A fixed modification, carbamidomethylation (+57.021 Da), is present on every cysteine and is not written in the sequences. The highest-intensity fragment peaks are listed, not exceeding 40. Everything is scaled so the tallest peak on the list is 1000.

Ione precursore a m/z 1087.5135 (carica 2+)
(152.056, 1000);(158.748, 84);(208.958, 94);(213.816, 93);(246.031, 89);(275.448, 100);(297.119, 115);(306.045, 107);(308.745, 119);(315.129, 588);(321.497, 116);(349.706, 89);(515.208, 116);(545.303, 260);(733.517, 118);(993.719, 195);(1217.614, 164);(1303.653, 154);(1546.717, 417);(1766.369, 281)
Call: EANEAIDQSNDTDLLGQNVK
Estimated confidence: 0.90
Formula: C88H144N26O38
Calculated mass: 2173.0135 Da
Explained intensity: 29%
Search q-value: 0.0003
Protein's organism: Caenorhabditis elegans
Measured neutral mass: 2173.012 Da
Explained peaks:
297.119  b3-H2O
315.129  b3
515.208  b5
545.303  y5
1303.653  y12

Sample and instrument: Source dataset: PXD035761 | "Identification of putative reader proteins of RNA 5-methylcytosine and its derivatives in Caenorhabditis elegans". The sample was prepared from Caenorhabditis elegans. Sample details: material: whole worm lysate, RNA bait pulldown; time: gravid adult; medium: NGM plates with E. coli HB101. Protease for the digest: trypsin. Instrument used: Q Exactive. The software merged each recognised isotope cluster into one peak at charge 1.